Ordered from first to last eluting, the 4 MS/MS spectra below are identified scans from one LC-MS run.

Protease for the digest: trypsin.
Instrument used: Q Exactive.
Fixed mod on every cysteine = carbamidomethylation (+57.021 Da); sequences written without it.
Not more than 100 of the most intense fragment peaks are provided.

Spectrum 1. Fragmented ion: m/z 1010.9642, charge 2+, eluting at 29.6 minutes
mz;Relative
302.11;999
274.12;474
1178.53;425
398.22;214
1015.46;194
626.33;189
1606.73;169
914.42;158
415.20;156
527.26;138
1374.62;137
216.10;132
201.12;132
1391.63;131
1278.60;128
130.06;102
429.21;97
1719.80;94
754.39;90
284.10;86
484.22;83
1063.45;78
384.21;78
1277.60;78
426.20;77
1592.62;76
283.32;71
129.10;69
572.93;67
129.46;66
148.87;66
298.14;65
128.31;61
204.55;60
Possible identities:
  DWLSQNVYTCQVEHNK [near certain, 99%]
Peaks accounted for:
mz,ion
129.10,y1-18
201.12,int. LS
216.10,int. SQ
274.12,a2
284.10,b2-18
302.11,b2
398.22,y3
415.20,b3
429.21,int. SQNV
484.22,b4-18
527.26,y4
626.33,y5
754.39,y6
914.42,y7
1015.46,y8
1178.53,y9
1277.60,y10
1374.62,y11-17
1391.63,y11
1606.73,y13
1719.80,y14

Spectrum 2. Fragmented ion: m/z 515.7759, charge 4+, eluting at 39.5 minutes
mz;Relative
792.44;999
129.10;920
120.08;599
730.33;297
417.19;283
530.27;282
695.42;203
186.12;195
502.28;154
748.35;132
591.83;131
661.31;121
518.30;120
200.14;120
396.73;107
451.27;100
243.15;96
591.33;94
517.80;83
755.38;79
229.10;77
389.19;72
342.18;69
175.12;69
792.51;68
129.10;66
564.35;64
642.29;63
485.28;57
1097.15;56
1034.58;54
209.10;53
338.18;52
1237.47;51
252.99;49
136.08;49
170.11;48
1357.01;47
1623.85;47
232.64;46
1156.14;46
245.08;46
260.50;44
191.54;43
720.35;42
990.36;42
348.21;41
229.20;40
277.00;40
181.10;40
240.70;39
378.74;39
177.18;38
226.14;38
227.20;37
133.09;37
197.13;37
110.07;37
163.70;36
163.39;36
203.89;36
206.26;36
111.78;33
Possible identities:
  EPAHLMSLFGGKPMIIYR [very likely, 90%]
Peaks accounted for:
mz,ion
110.07,imm(H)
120.08,imm(F)
136.08,imm(Y)
175.12,y1
186.12,int. GK
209.10,int. AH
226.14,y3^2+
229.10,int. PM
243.15,int. GGK
338.18,y2
342.18,int. PMI
396.73,y6^2+
417.19,b4-18
451.27,y3
517.80,y9^2+
530.27,b5-18
564.35,y4
591.33,y10^2+
591.83,y10^2+ 13C
661.31,b6-18
748.35,b7-18
792.44,y6
1034.58,y9

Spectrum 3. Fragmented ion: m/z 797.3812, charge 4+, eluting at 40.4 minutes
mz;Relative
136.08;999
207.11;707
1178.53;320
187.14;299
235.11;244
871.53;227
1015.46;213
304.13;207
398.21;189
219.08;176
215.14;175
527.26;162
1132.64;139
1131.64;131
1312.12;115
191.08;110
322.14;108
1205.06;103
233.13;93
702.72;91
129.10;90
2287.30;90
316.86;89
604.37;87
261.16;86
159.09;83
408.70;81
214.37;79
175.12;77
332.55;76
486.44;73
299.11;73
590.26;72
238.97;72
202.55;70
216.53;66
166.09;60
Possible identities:
  AYSMLTITERDWLSQNVYTCQVEHNK [very likely, 90%]
Peaks accounted for:
mz,ion
129.10,y1-18
136.08,imm(Y)
159.09,imm(W)
187.14,int. LT-28
191.08,int. SM-28
207.11,a2
215.14,int. LT
219.08,int. SM
235.11,b2
261.16,y2
304.13,b3-18
322.14,b3
398.21,y3
527.26,y4
1015.46,y8
1178.53,y9

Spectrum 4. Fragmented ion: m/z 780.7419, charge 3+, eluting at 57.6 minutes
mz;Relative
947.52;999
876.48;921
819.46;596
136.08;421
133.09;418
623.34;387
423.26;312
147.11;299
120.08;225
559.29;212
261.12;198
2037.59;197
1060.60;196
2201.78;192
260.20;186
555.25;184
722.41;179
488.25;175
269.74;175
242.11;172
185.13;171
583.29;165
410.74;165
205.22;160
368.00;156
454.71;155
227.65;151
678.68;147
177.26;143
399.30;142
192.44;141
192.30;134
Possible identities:
  GTTPYVQAFDSLLAGPVAEYLK [very likely, 90%]
Peaks accounted for:
mz,ion
120.08,imm(F)
136.08,imm(Y)
147.11,y1
185.13,int. LA
242.11,b3-18
260.20,y2
261.12,int. PY
423.26,y3
488.25,int. PYVQ
559.29,int. PYVQA
623.34,y5
722.41,y6
819.46,y7
876.48,y8
947.52,y9
1060.60,y10